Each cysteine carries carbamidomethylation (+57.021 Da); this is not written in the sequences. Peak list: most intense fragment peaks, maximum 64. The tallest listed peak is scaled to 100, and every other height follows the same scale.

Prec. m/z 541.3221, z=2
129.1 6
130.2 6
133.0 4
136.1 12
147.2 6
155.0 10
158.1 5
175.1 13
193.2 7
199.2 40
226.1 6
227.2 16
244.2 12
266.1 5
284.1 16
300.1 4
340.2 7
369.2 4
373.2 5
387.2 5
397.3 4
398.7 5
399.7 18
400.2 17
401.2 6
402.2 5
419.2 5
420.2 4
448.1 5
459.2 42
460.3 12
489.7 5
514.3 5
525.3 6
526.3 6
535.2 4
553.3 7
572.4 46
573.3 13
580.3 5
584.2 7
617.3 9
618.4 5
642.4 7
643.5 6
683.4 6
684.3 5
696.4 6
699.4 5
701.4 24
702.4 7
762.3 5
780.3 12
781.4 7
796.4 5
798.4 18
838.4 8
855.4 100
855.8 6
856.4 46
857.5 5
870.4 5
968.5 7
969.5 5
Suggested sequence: LLGPELGNIR (prob. 99%)
Elemental formula: C48H84N14O14; Theoretical neutral mass: 1080.6291 Da; Precursor error: +0.5 ppm; Bonds covered: 8 of 9; Residues the ladder does not order: N8-I9
Annotated peaks:
y1-17	158.1
y1	175.1
a2	199.2
b2	227.2
b3-18	266.1
b3	284.1
y7^2	399.7
y3	402.2
y4	459.2
y4 13C	460.3
y5	572.4
y5 13C	573.3
y6-18	683.4
y6	701.4
y6 13C	702.4
y7-18	780.3
y7	798.4
y8-17	838.4
y8	855.4
y9	968.5
y9 13C	969.5

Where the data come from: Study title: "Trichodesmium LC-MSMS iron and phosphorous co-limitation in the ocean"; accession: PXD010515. Taxonomy: Trichodesmium erythraeum IMS101. The sample: strain: IMS101. The protease used was trypsin. The spectra were recorded on Orbitrap Fusion. The fragment scans are low resolution (about ±0.5 m/z).